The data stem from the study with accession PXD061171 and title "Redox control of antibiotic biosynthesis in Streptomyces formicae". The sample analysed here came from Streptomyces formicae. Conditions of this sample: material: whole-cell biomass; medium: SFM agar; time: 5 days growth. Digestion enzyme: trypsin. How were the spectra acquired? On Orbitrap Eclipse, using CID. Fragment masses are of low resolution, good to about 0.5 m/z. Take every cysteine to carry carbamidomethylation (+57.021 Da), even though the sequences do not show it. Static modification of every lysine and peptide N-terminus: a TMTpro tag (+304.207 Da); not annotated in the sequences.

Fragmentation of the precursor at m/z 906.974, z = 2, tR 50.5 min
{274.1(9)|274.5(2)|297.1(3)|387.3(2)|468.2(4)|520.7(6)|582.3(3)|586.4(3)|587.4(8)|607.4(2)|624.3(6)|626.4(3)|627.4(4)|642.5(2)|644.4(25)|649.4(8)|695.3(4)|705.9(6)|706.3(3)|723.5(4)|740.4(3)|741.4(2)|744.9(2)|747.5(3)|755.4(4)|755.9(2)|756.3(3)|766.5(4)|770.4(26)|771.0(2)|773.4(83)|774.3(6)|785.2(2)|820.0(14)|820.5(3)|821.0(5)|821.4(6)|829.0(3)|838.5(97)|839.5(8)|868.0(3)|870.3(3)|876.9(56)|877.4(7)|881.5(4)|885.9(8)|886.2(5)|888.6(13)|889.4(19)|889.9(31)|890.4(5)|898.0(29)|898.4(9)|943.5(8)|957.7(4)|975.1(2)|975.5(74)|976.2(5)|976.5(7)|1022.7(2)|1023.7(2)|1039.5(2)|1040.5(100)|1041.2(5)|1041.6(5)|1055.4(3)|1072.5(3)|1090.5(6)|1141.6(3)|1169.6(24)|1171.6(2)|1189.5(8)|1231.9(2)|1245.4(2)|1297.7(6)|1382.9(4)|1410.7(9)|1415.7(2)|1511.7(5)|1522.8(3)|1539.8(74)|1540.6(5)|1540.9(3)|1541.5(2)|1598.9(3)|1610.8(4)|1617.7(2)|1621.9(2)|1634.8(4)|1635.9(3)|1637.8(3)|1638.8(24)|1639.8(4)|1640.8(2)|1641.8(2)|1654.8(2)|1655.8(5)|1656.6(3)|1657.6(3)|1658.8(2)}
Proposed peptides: {"YRVDSDEQIEVR": 0.99}
Modified residues: only the fixed ones; Molecular formula: C71[13C]7H126N20[15N]2O27; Cleavages seen: 11 of 11; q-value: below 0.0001; Protein: methylmalonyl-CoA mutase (KY5_0406, A0A291Q1Q7); Organism: Streptomyces formicae; Precursor neutral mass: 1811.933 Da; Order not shown by the fragments: none
Interpreted peaks:
274.1  y2+
387.3  y6++
468.2  b1+
607.4  b2-NH3+
624.3  b2+
626.4  y5-H2O+
627.4  y5-NH3+
644.4  y5+
649.4  b8++
706.3  b3-NH3+
723.5  b3+
755.4  y6-H2O+
770.4  b10++
773.4  y6+
774.3  y6+ isotope
820.0  b11++
820.5  b4-H2O+
821.4  b4-NH3+
838.5  b4+
839.5  b4+ isotope
888.6  y7+
898.0  precursor-H2O++
975.5  y8+
1040.5  b6+
1072.5  y9-H2O+
1090.5  y9+
1141.6  a7+
1169.6  b7+
1171.6  y10-H2O+
1189.5  y10+
1297.7  b8+
1410.7  b9+
1511.7  a10+
1522.8  b10-NH3+
1539.8  b10+
1540.6  b10+ isotope
1610.8  a11+
1621.9  b11-NH3+
1638.8  b11+
1639.8  b11+ isotope